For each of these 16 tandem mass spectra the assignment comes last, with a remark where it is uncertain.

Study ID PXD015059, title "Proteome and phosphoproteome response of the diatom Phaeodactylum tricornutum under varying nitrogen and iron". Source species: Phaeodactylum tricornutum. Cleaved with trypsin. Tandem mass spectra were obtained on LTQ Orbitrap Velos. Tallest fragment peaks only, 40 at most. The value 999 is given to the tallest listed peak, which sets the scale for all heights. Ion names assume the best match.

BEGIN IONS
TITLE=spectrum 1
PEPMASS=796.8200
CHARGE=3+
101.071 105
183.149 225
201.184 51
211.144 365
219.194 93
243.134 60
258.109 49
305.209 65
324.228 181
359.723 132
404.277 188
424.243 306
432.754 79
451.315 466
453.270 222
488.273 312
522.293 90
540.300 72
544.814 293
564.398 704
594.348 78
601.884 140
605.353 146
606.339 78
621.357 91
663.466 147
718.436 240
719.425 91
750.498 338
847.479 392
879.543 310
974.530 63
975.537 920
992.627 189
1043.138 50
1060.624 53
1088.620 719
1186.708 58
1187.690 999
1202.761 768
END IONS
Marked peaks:
451.32: y1 +K(+304.21)
564.40: y2 +I
663.47: y3 +V
750.50: y4 +S
879.54: y5 +E
992.63: y6 +L
1202.76: y8 +PL
601.88: y8++
404.28: b1 +(+304.21)-V
605.35: b3 +SN
718.44: b4 +L
1186.71: b8
324.23: internal PLL
453.27: internal PLLE
540.30: internal PLLES
101.07: immonium Q
305.21: cleaved tag
Sequences that fit:
* (+304.21)-VSNLQQLVPLLESVIK(+304.21) [highly likely]
Formula: C95[13C]14H190N26[15N]2O30
Calculated monoisotopic mass: 2387.4613 Da
Order not fixed by the main ion series: S2-N3, Q5-V8, P9-L10

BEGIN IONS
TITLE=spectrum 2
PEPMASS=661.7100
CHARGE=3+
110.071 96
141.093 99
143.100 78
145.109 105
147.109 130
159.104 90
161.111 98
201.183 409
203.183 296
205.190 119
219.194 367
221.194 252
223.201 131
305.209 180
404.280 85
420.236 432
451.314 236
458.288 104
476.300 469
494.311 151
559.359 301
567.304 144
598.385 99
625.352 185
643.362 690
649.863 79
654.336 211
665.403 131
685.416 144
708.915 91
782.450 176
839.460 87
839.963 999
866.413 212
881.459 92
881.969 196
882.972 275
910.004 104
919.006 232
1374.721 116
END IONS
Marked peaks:
451.31: y1 +K(+304.21)
598.39: y2 +F
685.42: y3 +S
559.36: y4++ +K(+304.21)
665.40: y6++ +PD
708.92: y7++ +S
782.45: y8++ +F
420.24: b1 +(+304.21)-D
567.30: b2 +F
654.34: b3 +S
866.41: b5 +PD
649.86: b6++ +K(+304.21)
305.21: cleaved tag
Sequences that fit:
* (+304.21)-DFSPDK(+304.21)SFK(+304.21) [almost certain]
Formula: C70[13C]21H143N20[15N]3O25
Calculated monoisotopic mass: 1982.1241 Da
Order not fixed by the main ion series: P4-D5

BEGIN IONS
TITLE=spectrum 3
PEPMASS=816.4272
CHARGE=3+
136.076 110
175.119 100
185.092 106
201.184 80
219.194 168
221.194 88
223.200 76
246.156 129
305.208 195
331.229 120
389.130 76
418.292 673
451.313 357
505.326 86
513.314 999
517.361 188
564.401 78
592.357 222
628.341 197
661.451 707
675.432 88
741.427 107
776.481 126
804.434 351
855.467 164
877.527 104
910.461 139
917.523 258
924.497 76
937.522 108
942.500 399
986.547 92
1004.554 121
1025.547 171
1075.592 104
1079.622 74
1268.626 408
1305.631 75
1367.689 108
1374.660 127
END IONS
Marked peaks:
175.12: y1 +R
246.16: y2 +A
513.31: y5 +PAV
628.34: y6 +D
741.43: y7 +L
855.47: y8 +N
942.50: y9 +S
418.29: b1 +(+304.21)-I
505.33: b2 +S
592.36: b3 +S
804.43: b5 +PD
917.52: b6 +L
1004.55: b7 +S
1075.59: b8 +A
924.50: y9-H2O
986.55: b7-H2O
1374.66: b11-H2O
185.09: internal SP
389.13: internal SADD
Sequences that fit:
* (+304.21)-ISSPDLSADDSLSNLDPAVAR [almost certain]
Formula: C96[13C]7H171N28[15N]O39
Calculated monoisotopic mass: 2446.2494 Da
Order not fixed by the main ion series: P4-D5, D9-L12, P17-V19

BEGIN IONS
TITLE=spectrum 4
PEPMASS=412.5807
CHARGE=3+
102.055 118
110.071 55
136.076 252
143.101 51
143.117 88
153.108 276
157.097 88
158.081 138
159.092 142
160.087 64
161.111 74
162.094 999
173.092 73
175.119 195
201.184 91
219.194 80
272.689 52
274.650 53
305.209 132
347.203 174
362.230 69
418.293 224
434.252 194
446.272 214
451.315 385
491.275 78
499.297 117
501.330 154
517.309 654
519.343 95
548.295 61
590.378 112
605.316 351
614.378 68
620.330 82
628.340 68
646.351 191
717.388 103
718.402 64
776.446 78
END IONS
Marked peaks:
175.12: y1 +R
347.20: y3 +AT
517.31: y5 +GI
646.35: y6 +E
717.39: y7 +A
418.29: b1 +(+304.21)-L
519.34: b2 +T
590.38: b3 +A
776.45: b5 +EG
499.30: y5-H2O
628.34: y6-H2O
501.33: b2-H2O
102.06: immonium E
Sequences that fit:
* (+304.21)-LTAEGIATR [almost certain]
Formula: C46[13C]7H94N15[15N]O17
Calculated monoisotopic mass: 1234.7188 Da
Order not fixed by the main ion series: A7-T8

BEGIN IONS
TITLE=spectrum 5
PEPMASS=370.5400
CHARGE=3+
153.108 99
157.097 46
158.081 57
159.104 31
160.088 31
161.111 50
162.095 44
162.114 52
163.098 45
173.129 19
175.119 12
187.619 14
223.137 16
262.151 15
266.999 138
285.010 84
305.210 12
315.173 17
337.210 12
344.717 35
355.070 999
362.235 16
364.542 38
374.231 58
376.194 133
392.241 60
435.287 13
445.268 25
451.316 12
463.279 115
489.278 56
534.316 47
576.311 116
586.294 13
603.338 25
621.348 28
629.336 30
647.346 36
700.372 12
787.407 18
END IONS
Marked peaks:
175.12: y1 +R
262.15: y2 +S
376.19: y3 +N
489.28: y4 +L
576.31: y5 +S
647.35: y6 +A
392.24: b1 +(+304.21)-S
463.28: b2 +A
534.32: b3 +A
621.35: b4 +S
629.34: y6-H2O
315.17: y6-H2O++
700.37: y7-H2O
445.27: b2-H2O
603.34: b4-H2O
435.29: a2
364.54: prec-H2O+++
305.21: cleaved tag
Sequences that fit:
* (+304.21)-SAASLNSR [highly likely]
Formula: C38[13C]7H80N15[15N]O16
Calculated monoisotopic mass: 1108.6143 Da
Order not fixed by the main ion series: none

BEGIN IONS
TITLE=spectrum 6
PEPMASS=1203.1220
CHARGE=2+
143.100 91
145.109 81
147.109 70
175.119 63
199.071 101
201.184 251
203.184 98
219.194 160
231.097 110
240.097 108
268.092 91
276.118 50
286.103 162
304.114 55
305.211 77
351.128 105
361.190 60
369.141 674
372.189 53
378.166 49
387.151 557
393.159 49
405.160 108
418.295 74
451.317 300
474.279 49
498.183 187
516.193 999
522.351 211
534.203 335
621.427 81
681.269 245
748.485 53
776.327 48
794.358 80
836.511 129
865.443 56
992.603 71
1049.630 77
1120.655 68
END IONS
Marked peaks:
451.32: y1 +K(+304.21)
522.35: y2 +A
621.43: y3 +V
836.51: y6 +SGA
992.60: y8 +GV
1049.63: y9 +G
1120.66: y10 +A
304.11: b3 +(+42.01)-SSS
405.16: b4 +T
534.20: b5 +E
681.27: b6 +F
794.36: b7 +L
199.07: b2-H2O
286.10: b3-H2O
387.15: b4-H2O
516.19: b5-H2O
276.12: a3
231.10: internal TE
378.17: internal TEF
393.16: internal NFM
305.21: cleaved tag
Sequences that fit:
* (+42.01)-SSSTEFLVNFMAGGVSGAVAK(+304.21) [almost certain]
Formula: C99[13C]7H169N26[15N]O34S
Calculated monoisotopic mass: 2404.2251 Da
Order not fixed by the main ion series: S1-S3, V8-M11, G14-V15, S16-A18

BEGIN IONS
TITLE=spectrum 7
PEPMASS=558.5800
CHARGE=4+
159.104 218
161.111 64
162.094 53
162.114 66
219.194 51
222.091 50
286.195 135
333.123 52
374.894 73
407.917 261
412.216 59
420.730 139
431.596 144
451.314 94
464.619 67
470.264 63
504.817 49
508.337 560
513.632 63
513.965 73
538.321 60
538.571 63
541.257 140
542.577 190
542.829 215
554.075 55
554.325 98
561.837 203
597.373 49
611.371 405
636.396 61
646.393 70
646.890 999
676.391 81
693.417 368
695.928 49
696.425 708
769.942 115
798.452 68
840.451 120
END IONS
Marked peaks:
451.31: y1 +K(+304.21)
508.34: y2 +G
636.40: y3 +Q
693.42: y4 +G
840.45: y5 +M(+15.99)
420.73: y5++
470.26: y6++ +V
504.82: b4++
561.84: b5++ +N
611.37: b6++ +V
646.89: b7++ +A
696.43: b8++ +V
769.94: b9++ +M(+15.99)
798.45: b10++ +G
676.39: y4-NH3
412.22: y5-NH3++
542.58: prec-CH4SO++++
554.08: prec-H2O++++
554.33: prec-NH3++++
333.12: internal M(+15.99)GQ
542.83: prec-CH4SO++++ 13C
Sequences that fit:
* (+304.21)-AK(+304.21)AENVAVM(+15.99)GQGK(+304.21) [almost certain]
Formula: C75[13C]21H167N26[15N]3O28S
Calculated monoisotopic mass: 2230.2872 Da
Order not fixed by the main ion series: A1-E4

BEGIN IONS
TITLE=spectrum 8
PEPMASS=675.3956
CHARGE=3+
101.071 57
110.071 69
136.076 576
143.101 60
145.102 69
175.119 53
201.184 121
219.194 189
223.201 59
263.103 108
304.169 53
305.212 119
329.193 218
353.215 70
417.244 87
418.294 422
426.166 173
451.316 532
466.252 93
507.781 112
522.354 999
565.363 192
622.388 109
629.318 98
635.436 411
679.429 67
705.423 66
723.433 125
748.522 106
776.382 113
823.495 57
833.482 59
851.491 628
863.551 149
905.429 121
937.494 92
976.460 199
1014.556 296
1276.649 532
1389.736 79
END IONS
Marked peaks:
451.32: y1 +K(+304.21)
522.35: y2 +A
635.44: y3 +L
748.52: y4 +L
863.55: y5 +D
418.29: b1 +(+304.21)-L
565.36: b2 +F
622.39: b3 +G
723.43: b4 +T
851.49: b5 +Q
1014.56: b6 +Y
1276.65: b8 +FD
1389.74: b9 +L
705.42: b4-H2O
833.48: b5-H2O
823.50: a5
263.10: internal FD
426.17: internal YFD
101.07: immonium Q
136.08: immonium Y
305.21: cleaved tag
Sequences that fit:
* (+304.21)-LFGTQYFDLLAK(+304.21) [almost certain]
Formula: C83[13C]14H150N20[15N]2O24
Calculated monoisotopic mass: 2023.1604 Da
Order not fixed by the main ion series: none

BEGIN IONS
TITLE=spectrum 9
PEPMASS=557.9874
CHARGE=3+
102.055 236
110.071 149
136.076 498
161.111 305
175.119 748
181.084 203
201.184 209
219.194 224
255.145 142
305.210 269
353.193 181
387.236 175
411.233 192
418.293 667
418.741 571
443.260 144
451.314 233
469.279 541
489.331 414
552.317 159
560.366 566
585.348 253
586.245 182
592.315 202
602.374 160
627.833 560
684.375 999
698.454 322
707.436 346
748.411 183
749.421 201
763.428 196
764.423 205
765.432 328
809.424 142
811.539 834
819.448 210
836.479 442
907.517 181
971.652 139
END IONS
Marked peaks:
175.12: y1 +R
602.37: y5
765.43: y6 +Y
418.74: y7++ +A
592.32: y10++ +AFE
627.83: y11++ +A
418.29: b1 +(+304.21)-I
489.33: b2 +A
560.37: b3 +A
707.44: b4 +F
836.48: b5 +E
907.52: b6 +A
749.42: b11++
585.35: y5-NH3
748.41: y6-NH3
819.45: y7-NH3
552.32: prec-NH3+++
102.06: immonium E
136.08: immonium Y
305.21: cleaved tag
Sequences that fit:
* (+304.21)-IAAFEAYSAIRR [almost certain]
Formula: C69[13C]7H122N21[15N]O20
Calculated monoisotopic mass: 1670.9411 Da
Order not fixed by the main ion series: S8-R11

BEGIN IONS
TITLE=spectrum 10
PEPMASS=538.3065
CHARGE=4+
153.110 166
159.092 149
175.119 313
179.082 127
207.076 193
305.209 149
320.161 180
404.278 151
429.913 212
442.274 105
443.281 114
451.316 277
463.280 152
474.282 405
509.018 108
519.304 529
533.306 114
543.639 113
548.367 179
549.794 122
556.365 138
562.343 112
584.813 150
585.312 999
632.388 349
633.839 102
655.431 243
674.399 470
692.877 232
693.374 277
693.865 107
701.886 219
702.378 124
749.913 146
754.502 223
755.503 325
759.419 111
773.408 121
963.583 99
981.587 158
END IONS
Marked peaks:
175.12: y1 +R
474.28: y3 +WL
674.40: y5 +SI
981.59: y8 +PPL
759.42: y13++
463.28: b2 +(+304.21)-AS
562.34: b3 +V
549.79: b8++
585.31: b9++ +A
633.84: b10++ +P
963.58: y8-H2O
773.41: b13-H2O++
159.09: immonium W
Sequences that fit:
* (+304.21)-ASVANVDHAPPLSIWLR [almost certain]
Formula: C91[13C]7H156N27[15N]O26
Calculated monoisotopic mass: 2149.1951 Da
Order not fixed by the main ion series: A1-S2, N5-H8, P11-L12, S13-I14, W15-L16

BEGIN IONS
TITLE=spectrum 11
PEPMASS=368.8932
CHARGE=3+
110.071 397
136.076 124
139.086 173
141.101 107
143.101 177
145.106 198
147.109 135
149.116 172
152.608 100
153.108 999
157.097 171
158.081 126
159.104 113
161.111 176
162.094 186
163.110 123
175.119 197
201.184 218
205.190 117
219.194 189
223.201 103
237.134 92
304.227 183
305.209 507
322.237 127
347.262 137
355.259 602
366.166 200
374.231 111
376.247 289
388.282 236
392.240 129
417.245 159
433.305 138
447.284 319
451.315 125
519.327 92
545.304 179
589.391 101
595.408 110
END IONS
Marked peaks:
175.12: y1 +R
417.25: y3 +IE
545.30: y4 +Q
376.25: b1 +(+304.21)-A
447.28: b2 +A
Sequences that fit:
* (+304.21)-AALQIER [more likely than not]
* (+304.21)-AALQLER [less likely]
Leucine and isoleucine cannot be told apart here.

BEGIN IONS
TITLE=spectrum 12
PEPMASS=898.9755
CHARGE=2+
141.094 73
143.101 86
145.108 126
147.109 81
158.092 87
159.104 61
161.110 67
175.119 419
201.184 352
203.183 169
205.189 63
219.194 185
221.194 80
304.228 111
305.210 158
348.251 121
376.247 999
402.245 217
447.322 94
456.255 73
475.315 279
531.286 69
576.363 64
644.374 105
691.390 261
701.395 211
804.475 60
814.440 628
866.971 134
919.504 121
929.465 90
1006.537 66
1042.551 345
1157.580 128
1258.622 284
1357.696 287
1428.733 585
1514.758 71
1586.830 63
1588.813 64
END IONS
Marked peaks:
175.12: y1 +R
402.25: y3 +QV
531.29: y4 +E
644.37: y5 +L
376.25: b1 +(+304.21)-A
475.32: b2 +V
576.36: b3 +T
691.39: b4 +D
804.48: b5 +L
919.50: b6 +D
1006.54: b7 +S
158.09: y1-NH3
814.44: y7-CH4SO
929.47: y8-CH4SO
1042.55: y9-CH4SO
1157.58: y10-CH4SO
1258.62: y11-CH4SO
1357.70: y12-CH4SO
348.25: a1
447.32: a2
866.97: prec-CH4SO++
305.21: cleaved tag
Sequences that fit:
* (+304.21)-AVTDLDSM(+15.99)LEQVR [almost certain]
Formula: C68[13C]7H129N20[15N]O27S
Calculated monoisotopic mass: 1795.9293 Da
Order not fixed by the main ion series: Q11-V12

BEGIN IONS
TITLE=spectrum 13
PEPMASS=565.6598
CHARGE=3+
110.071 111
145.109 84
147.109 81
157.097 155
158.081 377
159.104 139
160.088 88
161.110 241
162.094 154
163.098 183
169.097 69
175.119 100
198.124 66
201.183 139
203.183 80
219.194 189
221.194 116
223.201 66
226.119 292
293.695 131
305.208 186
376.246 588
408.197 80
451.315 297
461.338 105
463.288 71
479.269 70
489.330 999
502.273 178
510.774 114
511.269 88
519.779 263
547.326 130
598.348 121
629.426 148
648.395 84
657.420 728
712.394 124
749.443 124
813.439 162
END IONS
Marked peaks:
451.32: y1 +K(+304.21)
598.35: y2 +M(+15.99)
712.39: y3 +N
813.44: y4 +T
519.78: y6++ +PQ
376.25: b1 +(+304.21)-A
489.33: b2 +I
657.42: b4 +PA
648.40: y3-CH4SO
749.44: y4-CH4SO
510.77: y6-H2O++
511.27: y6-NH3++
461.34: a2
629.43: a4
169.10: internal PA
198.12: internal PQ-CO
226.12: internal PQ
305.21: cleaved tag
Sequences that fit:
* (+304.21)-AIPAPQTNM(+15.99)K(+304.21) [almost certain]
Formula: C60[13C]14H127N19[15N]2O21S
Calculated monoisotopic mass: 1693.9647 Da
Order not fixed by the main ion series: P3-A4, P5-Q6

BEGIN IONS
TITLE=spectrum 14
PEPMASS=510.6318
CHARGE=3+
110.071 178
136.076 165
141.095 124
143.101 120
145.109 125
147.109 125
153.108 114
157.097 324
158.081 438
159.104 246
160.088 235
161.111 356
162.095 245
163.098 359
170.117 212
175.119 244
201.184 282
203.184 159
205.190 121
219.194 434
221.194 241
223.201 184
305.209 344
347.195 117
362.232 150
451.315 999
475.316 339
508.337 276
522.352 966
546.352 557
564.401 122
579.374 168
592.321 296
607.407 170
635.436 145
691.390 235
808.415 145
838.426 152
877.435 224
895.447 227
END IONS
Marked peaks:
451.32: y1 +K(+304.21)
522.35: y2 +A
635.44: y3 +I
362.23: b1 +(+304.21)-G
475.32: b2 +L
546.35: b3 +A
808.42: b5 +M(+15.99)D
895.45: b6 +S
877.44: b6-H2O
305.21: cleaved tag
Sequences that fit:
* (+304.21)-GLAM(+15.99)DSIAK(+304.21) [almost certain]
Formula: C52[13C]14H116N16[15N]2O20S
Calculated monoisotopic mass: 1528.8744 Da
Order not fixed by the main ion series: M4-D5

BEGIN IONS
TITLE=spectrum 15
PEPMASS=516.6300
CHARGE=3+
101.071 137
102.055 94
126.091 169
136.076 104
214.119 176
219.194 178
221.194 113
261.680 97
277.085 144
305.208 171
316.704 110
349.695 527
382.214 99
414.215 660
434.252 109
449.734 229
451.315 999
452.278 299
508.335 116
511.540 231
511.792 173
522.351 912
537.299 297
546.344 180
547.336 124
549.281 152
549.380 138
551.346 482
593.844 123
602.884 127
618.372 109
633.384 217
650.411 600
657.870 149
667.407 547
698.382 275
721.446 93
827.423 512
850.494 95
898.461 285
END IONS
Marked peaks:
451.32: y1 +K(+304.21)
522.35: y2 +A
261.68: y2++
650.41: y3 +Q
721.45: y4 +A
850.49: y5 +E
452.28: b1 +(+304.21)-F
551.35: b2 +V
698.38: b3 +M(+15.99)
827.42: b4 +E
898.46: b5 +A
633.38: y3-NH3
277.09: internal M(+15.99)E
101.07: immonium Q
102.06: immonium E
Sequences that fit:
* (+304.21)-FVM(+15.99)EAQAK(+304.21) [almost certain]
Formula: C55[13C]14H114N16[15N]2O19S
Calculated monoisotopic mass: 1546.8639 Da
Order not fixed by the main ion series: none

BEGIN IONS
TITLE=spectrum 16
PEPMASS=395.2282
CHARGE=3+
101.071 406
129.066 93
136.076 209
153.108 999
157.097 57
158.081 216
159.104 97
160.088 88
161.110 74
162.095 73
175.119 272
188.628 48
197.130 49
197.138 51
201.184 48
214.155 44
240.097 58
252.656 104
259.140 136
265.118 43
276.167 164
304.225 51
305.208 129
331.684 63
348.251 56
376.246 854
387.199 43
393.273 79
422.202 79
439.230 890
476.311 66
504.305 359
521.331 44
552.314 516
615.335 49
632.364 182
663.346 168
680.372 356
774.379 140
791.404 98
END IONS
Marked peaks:
175.12: y1 +R
276.17: y2 +T
439.23: y3 +Y
552.31: y4 +I
680.37: y5 +Q
376.25: b1 +(+304.21)-A
504.31: b2 +Q
632.36: b3 +Q
259.14: y2-NH3
422.20: y3-NH3
663.35: y5-NH3
331.68: y5-H2O++
791.40: y6-NH3
615.34: b3-NH3
348.25: a1
476.31: a2
265.12: internal YT
101.07: immonium Q
136.08: immonium Y
Sequences that fit:
* (+304.21)-AQQIYTR [almost certain]
Formula: C45[13C]7H86N15[15N]O15
Calculated monoisotopic mass: 1182.6664 Da
Order not fixed by the main ion series: none